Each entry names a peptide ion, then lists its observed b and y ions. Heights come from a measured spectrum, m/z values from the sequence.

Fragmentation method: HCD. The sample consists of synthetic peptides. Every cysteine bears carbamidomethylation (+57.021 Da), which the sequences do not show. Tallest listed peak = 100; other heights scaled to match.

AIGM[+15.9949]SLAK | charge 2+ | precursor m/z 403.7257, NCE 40
147.113 | 76 <y1>,
185.128 | 27 <b2>,
218.150 | 100 <y2>,
242.150 | 8 <b3>,
331.234 | 31 <y3>,
418.266 | 45 <y4>,
565.301 | 4 <y5>,
622.323 | 49 <y6>

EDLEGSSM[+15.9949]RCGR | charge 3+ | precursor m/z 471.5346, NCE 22
175.119 | 1 <y1>,
245.077 | 5 <b2>,
274.640 | 1 <y4++>,
348.157 | 1 <y5++>,
358.161 | 3 <b3>,
391.673 | 5 <y6++>,
392.171 | 2 <y3>,
435.189 | 7 <y7++>,
463.700 | 100 <y8++>,
487.203 | 2 <b4>,
511.216 | 1 <b9++>,
528.221 | 50 <y9++>,
584.763 | 18 <y10++>,
642.277 | 4 <y11++>

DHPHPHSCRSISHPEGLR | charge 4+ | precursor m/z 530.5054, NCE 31
175.119 | 9 <y1>,
253.093 | 93 <b2>,
286.164 | 54 <y5++>,
345.224 | 10 <y3>,
474.267 | 9 <y4>,
487.205 | 2 <b4>,
512.588 | 3 <y13+++>,
544.939 | 50 <y14+++>,
571.320 | 24 <y5>,
590.625 | 11 <y15+++>,
622.976 | 47 <y16+++>,
699.849 | 7 <y12++>,
706.318 | 3 <b12++>,
768.378 | 12 <y13++>,
774.847 | 7 <b13++>,
816.905 | 100 <y14++>

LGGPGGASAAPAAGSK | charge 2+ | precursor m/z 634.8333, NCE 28
147.113 | 3 <y1>,
171.113 | 2 <b2>,
228.134 | 3 <b3>,
234.145 | 2 <y2>,
291.166 | 10 <y3>,
325.187 | 2 <b4>,
362.203 | 5 <y4>,
382.208 | 8 <b5>,
433.241 | 2 <y5>,
439.230 | 9 <b6>,
510.267 | 15 <b7>,
521.270 | 100 <y13++>,
530.293 | 37 <y6>,
549.781 | 72 <y14++>,
578.291 | 20 <y15++>,
597.299 | 4 <b8>,
601.330 | 22 <y7>,
668.336 | 4 <b9>,
672.367 | 19 <y8>,
739.373 | 7 <b10>,
759.400 | 50 <y9>,
830.437 | 21 <y10>,
887.458 | 19 <y11>,
907.463 | 1 <b12>,
944.480 | 13 <y12>,
978.500 | 2 <b13>,
1035.522 | 1 <b14>,
1041.532 | 2 <y13>,
1098.554 | 2 <y14>,
1122.554 | 1 <b15>,
1155.575 | 2 <y15>

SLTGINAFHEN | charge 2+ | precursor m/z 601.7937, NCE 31
133.061 | 3 <y1>,
201.123 | 83 <b2>,
262.103 | 4 <y2>,
302.171 | 18 <b3>,
359.193 | 15 <b4>,
399.162 | 79 <y3>,
422.701 | 5 <y7++>,
472.277 | 2 <b5>,
501.736 | 9 <y9++>,
546.231 | 38 <y4>,
617.268 | 34 <y5>,
731.311 | 100 <y6>,
844.395 | 22 <y7>,
901.416 | 66 <y8>,
941.484 | 1 <b9>,
1002.464 | 83 <y9>

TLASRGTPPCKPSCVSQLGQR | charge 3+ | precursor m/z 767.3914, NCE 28
175.119 | 4 <y1>,
215.139 | 8 <b2>,
286.176 | 1 <b3>,
344.193 | 2 <b7++>,
360.199 | 6 <y3>,
392.719 | 6 <b8++>,
441.246 | 3 <b9++>,
473.283 | 4 <y4>,
521.261 | 2 <b10++>,
529.309 | 3 <b5>,
566.282 | 36 <y10++>,
585.308 | 3 <b11++>,
586.331 | 3 <b6>,
601.342 | 4 <y5>,
630.330 | 11 <y11++>,
633.835 | 9 <b12++>,
677.351 | 2 <b13++>,
687.378 | 47 <b7>,
688.374 | 32 <y6>,
757.366 | 1 <b14++>,
758.872 | 4 <y13++>,
784.431 | 2 <b8>,
787.442 | 12 <y7>,
806.900 | 1 <b15++>,
807.398 | 20 <y14++>,
886.433 | 2 <y16++>,
947.473 | 10 <y8>,
970.988 | 1 <b18++>,
999.498 | 2 <b19++>,
1007.999 | 2 <y18++>,
1034.505 | 17 <y9>,
1041.515 | 30 <b10>,
1043.518 | 6 <y19++>,
1131.557 | 100 <y10>,
1169.609 | 26 <b11>,
1259.652 | 4 <y11>,
1419.683 | 2 <y12>,
1516.736 | 1 <y13>

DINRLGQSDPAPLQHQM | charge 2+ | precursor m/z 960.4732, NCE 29
229.118 | 1 <b2>,
278.117 | 8 <y2>,
415.176 | 51 <y3>,
499.262 | 6 <b4>,
500.246 | 1 <b9++>,
543.234 | 8 <y4>,
548.773 | 1 <b10++>,
584.291 | 1 <b11++>,
612.346 | 5 <b5>,
632.818 | 3 <b12++>,
656.318 | 2 <y5>,
669.368 | 3 <b6>,
689.360 | 2 <b13++>,
753.371 | 45 <y6>,
789.396 | 1 <y14++>,
797.426 | 6 <b7>,
821.918 | 27 <b15++>,
824.408 | 2 <y7>,
846.418 | 4 <y15++>,
884.458 | 8 <b8>,
885.948 | 47 <b16++>,
902.960 | 11 <y16++>,
921.461 | 58 <y8>,
999.485 | 100 <b9>,
1036.488 | 2 <y9>,
1096.538 | 2 <b10>,
1123.520 | 2 <y10>,
1167.575 | 34 <b11>,
1264.628 | 1 <b12>,
1308.600 | 1 <y12>,
1377.712 | 7 <b13>,
1505.771 | 4 <b14>

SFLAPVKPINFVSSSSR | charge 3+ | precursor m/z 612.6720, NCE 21
175.119 | 1 <y1>,
235.108 | 26 <b2>,
311.661 | 1 <y6++>,
348.192 | 30 <b3>,
385.196 | 1 <y7++>,
419.229 | 22 <b4>,
436.215 | 4 <y4>,
442.217 | 1 <y8++>,
523.247 | 23 <y5>,
534.316 | 2 <b10++>,
547.285 | 1 <y10++>,
607.850 | 7 <b11++>,
611.333 | 3 <y11++>,
615.350 | 1 <b6>,
622.315 | 8 <y6>,
657.384 | 2 <b12++>,
660.867 | 2 <y12++>,
709.394 | 100 <y13++>,
744.912 | 46 <y14++>,
769.384 | 3 <y7>,
801.454 | 40 <y15++>,
883.427 | 1 <y8>,
953.582 | 1 <b9>,
996.511 | 1 <y9>,
1067.625 | 2 <b10>,
1093.564 | 4 <y10>,
1214.693 | 2 <b11>

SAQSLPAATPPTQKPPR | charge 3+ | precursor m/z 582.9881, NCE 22
159.076 | 3 <b2>,
272.172 | 1 <y2>,
287.135 | 3 <b3>,
313.193 | 1 <y5++>,
369.224 | 1 <y3>,
374.167 | 2 <b4>,
412.243 | 1 <y7++>,
460.769 | 4 <y8++>,
487.251 | 8 <b5>,
497.319 | 1 <y4>,
511.293 | 2 <y9++>,
546.812 | 2 <y10++>,
582.330 | 2 <y11++>,
584.304 | 1 <b6>,
630.857 | 100 <y12++>,
655.341 | 1 <b7>,
687.399 | 4 <y13++>,
726.378 | 1 <b8>,
730.915 | 12 <y14++>,
786.923 | 1 <b16++>,
794.944 | 4 <y15++>,
827.426 | 1 <b9>,
920.531 | 2 <y8>,
1021.579 | 1 <y9>,
1092.616 | 1 <y10>,
1163.653 | 1 <y11>,
1260.706 | 1 <y12>

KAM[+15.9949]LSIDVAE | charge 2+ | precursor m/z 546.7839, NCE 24
148.060 | 94 <y1>,
200.139 | 1 <b2>,
219.098 | 100 <y2>,
318.166 | 4 <y3>,
330.691 | 1 <b6++>,
347.175 | 2 <b3>,
388.205 | 15 <b7++>,
433.193 | 3 <y4>,
437.739 | 29 <b8++>,
460.259 | 5 <b4>,
473.257 | 23 <b9++>,
547.291 | 13 <b5>,
633.309 | 1 <y6>,
660.375 | 8 <b6>,
746.393 | 2 <y7>,
775.402 | 42 <b7>,
874.470 | 86 <b8>,
945.507 | 53 <b9>

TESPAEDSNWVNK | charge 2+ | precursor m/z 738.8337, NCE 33
147.113 | 32 <y1>,
231.098 | 100 <b2>,
261.156 | 49 <y2>,
318.130 | 21 <b3>,
360.224 | 18 <y3>,
546.303 | 11 <y4>,
580.273 | 67 <y10++>,
623.789 | 15 <y11++>,
660.346 | 12 <y5>,
747.378 | 23 <y6>,
862.405 | 33 <y7>,
991.448 | 31 <y8>,
1062.485 | 32 <y9>,
1159.538 | 43 <y10>,
1246.570 | 24 <y11>